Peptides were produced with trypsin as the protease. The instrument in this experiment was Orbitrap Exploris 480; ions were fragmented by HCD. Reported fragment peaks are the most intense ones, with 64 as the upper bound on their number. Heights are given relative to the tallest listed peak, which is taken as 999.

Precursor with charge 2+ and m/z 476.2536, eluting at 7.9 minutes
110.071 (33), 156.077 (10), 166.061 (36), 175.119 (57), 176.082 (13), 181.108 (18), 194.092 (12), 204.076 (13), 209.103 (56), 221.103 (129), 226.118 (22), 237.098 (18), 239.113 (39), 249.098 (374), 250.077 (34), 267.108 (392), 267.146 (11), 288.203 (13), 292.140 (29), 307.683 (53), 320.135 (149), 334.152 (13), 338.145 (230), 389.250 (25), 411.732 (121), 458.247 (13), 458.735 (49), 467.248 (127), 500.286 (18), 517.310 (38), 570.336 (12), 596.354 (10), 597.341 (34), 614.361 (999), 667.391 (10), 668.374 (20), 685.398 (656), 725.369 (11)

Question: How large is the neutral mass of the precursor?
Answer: It comes to 950.493 Da, via (m/z − 1.00728) × 2.

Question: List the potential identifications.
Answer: EHAPQTIR
Est. probability: 99%

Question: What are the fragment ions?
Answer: immonium H (110.071) | y1+ (175.119) | internal HA-CO (181.108) | internal HA (209.103) | internal PQ (226.118) | a2+ (239.113) | b2-H2O+ (249.098) | b2+ (267.108) | y2+ (288.203) | y5++ (307.683) | b3-H2O+ (320.135) | b3+ (338.145) | y3+ (389.250) | y7++ (411.732) | precursor-H2O++ (467.248) | y4-NH3+ (500.286) | y4+ (517.310) | y5-H2O+ (596.354) | y5+ (614.361) | y6-H2O+ (667.391) | y6-NH3+ (668.374) | y6+ (685.398)

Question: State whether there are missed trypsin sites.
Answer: No missed sites.

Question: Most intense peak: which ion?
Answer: m/z 614.361: y5+, the last 5 residues (PQTIR), charge 1+.

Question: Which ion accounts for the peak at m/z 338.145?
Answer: Ion b3+ is the peak at m/z 338.145: the first 3 residues (EHA), charge 1+.

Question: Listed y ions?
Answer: y1, y2, y3, y4, y5, y6 and y7.